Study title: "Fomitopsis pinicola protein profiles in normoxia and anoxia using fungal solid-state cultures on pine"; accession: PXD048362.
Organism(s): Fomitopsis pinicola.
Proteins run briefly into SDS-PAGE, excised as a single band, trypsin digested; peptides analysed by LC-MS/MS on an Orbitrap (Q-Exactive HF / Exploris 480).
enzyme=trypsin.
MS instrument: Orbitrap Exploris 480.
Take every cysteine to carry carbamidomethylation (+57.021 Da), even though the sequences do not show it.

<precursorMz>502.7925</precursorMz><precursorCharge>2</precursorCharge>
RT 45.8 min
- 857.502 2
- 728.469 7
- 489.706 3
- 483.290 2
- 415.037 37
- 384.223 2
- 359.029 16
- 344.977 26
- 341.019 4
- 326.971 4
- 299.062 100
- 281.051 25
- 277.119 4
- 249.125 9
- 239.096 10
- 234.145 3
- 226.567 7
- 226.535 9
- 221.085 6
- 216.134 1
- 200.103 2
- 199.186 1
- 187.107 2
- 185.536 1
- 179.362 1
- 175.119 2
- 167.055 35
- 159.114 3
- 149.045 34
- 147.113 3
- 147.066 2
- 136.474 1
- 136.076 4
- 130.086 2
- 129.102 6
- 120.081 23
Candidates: {"FEAQLAVVK": "90%"}
Chemical formula: C47H77N11O13; Theoretical neutral mass: 1003.5702 Da; Backbone bonds with an ion: 3 of 8; Source protein: Kinesin motor domain-containing protein (FOMPIDRAFT_1021204, S8FYL1); Residues: 885-893; Measured neutral mass: 1003.570 Da; Order taken from the database: A3-V8
Fragment annotation:
Imm-F: 120.08
y1-H2O: 129.10
y1-NH3: 130.09
y1: 147.11
a2: 249.13
b2: 277.12
y7: 728.47
y8: 857.50